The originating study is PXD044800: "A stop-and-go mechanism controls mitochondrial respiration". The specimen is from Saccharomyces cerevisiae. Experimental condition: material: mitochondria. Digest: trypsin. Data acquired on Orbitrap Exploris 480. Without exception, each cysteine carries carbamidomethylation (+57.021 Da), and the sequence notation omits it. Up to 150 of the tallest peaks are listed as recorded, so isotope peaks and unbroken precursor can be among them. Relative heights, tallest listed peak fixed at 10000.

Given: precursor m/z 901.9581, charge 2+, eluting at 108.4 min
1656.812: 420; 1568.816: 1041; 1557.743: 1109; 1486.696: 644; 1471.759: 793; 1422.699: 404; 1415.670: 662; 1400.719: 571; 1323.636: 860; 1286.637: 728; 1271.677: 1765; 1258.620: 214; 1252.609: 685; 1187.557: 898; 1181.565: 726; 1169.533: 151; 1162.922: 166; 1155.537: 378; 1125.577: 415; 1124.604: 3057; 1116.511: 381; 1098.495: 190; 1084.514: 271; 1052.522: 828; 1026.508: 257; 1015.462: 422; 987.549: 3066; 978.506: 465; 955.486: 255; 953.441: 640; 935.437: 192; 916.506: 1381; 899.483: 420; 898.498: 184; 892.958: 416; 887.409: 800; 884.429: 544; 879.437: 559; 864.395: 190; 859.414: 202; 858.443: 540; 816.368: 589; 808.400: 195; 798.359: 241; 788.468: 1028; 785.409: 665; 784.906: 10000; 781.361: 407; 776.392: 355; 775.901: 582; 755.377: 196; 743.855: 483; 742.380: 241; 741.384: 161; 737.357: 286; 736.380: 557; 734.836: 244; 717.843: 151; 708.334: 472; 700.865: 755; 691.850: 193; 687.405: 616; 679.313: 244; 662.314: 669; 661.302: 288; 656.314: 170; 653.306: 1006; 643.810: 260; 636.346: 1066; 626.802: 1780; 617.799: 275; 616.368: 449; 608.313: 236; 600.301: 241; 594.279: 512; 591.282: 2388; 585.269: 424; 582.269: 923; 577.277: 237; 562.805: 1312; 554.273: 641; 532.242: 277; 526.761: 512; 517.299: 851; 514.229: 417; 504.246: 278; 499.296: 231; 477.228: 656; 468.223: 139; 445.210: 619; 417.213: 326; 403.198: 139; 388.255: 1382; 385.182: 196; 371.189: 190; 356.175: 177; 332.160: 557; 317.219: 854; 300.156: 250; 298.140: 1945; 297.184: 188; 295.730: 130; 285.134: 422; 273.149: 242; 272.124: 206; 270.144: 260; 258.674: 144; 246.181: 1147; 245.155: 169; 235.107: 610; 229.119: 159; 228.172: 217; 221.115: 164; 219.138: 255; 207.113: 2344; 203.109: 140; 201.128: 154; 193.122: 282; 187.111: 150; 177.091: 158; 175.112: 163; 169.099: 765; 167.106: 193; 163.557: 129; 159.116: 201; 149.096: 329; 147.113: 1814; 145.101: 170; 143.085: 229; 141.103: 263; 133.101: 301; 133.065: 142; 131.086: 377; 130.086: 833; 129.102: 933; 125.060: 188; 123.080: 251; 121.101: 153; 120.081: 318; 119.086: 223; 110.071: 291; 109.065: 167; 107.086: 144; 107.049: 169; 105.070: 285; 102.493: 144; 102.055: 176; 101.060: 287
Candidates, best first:
* SFPAEFHAQTAVEAAVK (prob. 0.99)
Theoretical neutral mass: 1801.8999 Da
Precursor mass error: +1.0 ppm
Source protein: Probable 2-methylcitrate dehydratase (PDH1, Q12428)
Position in protein: 317-333
Organism: Saccharomyces cerevisiae
Observed mass: 1801.902 Da
Residues whose order the peaks leave open: none
Annotated peaks:
784.906,y15++
987.549,y10+
1124.604,y11+
207.113,a2+
298.140,internal-PAE
147.113,y1+
1271.677,y12+
388.255,y4+
916.506,y9+
562.805,y11++
246.181,y2+
1557.743,b15+
636.346,y12++
1568.816,y15+
653.306,internal-PAEFHA
129.102,y1-H2O+
582.269,internal-PAEFH
1187.557,b11+
317.219,y3+
517.299,y5+
130.086,y1-NH3+
887.409,b8+
1471.759,y14+
169.099,internal-PA
700.865,y13++
1286.637,b12+
785.409,y15++ iso1
1415.670,b13+
1486.696,b14+
445.210,internal-FPAE
687.405,y7+
235.107,b2+
816.368,b7+
775.901,y15-H2O++
1400.719,y13+
332.160,b3+
736.380,y14++
858.443,y16++
594.279,b11++
743.855,b14++
708.334,b13++
616.368,y6+
585.269,b11-H2O++
285.134,internal-FH
1015.462,b9+
899.483,y9-NH3+
1656.812,b16+
514.229,b5-H2O+
892.958,precursor-H2O++
1116.511,b10+
776.392,y15-NH3++
120.081,imm. F
110.071,imm. H
661.302,b6-H2O+
504.246,a5+
532.242,b5+
141.103,internal-PA-CO
643.810,b12++
300.156,internal-AVE
679.313,b6+
798.359,b7-H2O+
499.296,y5-H2O+
228.172,y2-H2O+
1258.620,a12+
272.124,internal-EAA
859.414,a8+
385.182,b4-H2O+
691.850,y13-H2O++
1098.495,b10-H2O+
898.498,y9-H2O+
356.175,internal-FHA
102.055,imm. E
229.119,internal-VE
1169.533,b11-H2O+
403.198,b4+